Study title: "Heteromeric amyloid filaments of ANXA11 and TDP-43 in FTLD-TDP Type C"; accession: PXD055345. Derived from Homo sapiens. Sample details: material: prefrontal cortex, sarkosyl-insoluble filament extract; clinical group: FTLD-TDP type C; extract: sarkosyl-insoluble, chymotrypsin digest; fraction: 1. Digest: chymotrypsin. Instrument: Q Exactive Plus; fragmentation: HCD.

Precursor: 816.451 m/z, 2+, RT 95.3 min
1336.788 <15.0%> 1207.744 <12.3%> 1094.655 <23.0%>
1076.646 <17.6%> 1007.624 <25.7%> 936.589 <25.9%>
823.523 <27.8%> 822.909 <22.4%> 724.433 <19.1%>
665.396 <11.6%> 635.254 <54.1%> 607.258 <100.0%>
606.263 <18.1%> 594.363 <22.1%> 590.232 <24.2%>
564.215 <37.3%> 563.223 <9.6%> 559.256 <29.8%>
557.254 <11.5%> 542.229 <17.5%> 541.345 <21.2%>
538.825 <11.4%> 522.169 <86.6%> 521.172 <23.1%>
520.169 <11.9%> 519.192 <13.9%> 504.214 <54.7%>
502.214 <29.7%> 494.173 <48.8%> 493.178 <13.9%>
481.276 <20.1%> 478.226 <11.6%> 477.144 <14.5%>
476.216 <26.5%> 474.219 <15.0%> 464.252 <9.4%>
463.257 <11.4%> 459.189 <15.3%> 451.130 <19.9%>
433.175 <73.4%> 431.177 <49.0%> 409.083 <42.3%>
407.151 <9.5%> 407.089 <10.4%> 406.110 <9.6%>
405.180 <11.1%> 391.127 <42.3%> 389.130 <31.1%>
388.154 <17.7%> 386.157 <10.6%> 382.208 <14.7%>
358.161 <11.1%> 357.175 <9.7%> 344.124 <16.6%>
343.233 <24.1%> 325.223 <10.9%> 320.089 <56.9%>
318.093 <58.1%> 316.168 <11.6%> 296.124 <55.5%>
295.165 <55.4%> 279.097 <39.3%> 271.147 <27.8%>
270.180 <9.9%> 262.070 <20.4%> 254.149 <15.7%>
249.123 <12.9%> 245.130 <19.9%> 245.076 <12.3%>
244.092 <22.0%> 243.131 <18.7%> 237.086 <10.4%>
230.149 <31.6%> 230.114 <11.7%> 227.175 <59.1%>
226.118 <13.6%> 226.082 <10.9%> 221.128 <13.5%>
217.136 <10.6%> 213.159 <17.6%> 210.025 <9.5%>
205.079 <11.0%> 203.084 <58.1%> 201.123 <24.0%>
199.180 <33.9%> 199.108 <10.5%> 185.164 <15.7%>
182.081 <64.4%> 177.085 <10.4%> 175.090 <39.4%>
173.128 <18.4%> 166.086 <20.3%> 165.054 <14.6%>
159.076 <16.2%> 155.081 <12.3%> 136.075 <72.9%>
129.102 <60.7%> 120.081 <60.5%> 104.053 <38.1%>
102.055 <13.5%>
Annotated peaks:
182.08: y1 +Y
296.12: y2 +N
230.15: b2 +TK
343.23: b3 +L
724.43: b7
936.59: b9 +VI
1007.62: b10 +A
1094.66: b11 +S
1207.74: b12 +L
1336.79: b13 +E
279.10: y2-NH3
325.22: b3-H2O
1076.65: b11-H2O
538.83: b11-H2O++
102.06: immonium E
136.08: immonium Y
Shortlist:
* TKLPNGLVIASLENY - near certain, 99%
Formula: C74H122N18O23
Intensity explained: 18%
Backbone bonds with an ion: 9 of 14
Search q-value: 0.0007
Protein: Cytochrome b-c1 complex subunit 2, mitochondrial (UQCRC2, P22695)
Measured neutral mass: 1630.887 Da